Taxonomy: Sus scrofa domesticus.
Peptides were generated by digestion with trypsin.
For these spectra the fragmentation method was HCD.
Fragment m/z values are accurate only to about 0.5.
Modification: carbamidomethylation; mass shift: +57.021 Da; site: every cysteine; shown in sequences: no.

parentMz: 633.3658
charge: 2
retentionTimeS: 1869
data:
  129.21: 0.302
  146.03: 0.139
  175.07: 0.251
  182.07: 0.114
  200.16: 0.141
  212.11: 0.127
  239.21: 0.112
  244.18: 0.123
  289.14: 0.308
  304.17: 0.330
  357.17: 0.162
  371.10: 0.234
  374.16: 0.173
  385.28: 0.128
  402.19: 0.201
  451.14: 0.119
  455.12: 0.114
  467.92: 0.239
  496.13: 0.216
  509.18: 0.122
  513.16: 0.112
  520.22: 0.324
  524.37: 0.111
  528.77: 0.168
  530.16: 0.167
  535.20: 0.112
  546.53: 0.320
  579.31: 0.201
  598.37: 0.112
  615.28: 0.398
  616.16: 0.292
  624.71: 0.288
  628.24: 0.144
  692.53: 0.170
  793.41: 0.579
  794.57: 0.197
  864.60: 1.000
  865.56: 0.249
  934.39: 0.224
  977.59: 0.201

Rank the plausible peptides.
* SSNIATIKYLR 99%

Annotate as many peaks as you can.
864.60  y7
793.41  y6
546.53  y9^2 or b10^2
289.14  b3
175.07  b2 or y1
865.56  y7 13C
402.19  b4
977.59  y8
579.31  y4
794.57  y6 13C
374.16  a4
692.53  y5
385.28  b4-NH3
451.14  y3

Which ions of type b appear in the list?
b3 and b4.

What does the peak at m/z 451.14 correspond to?
At m/z 451.14 the ion is y3, which denotes the last 3 residues (YLR), charge 1+.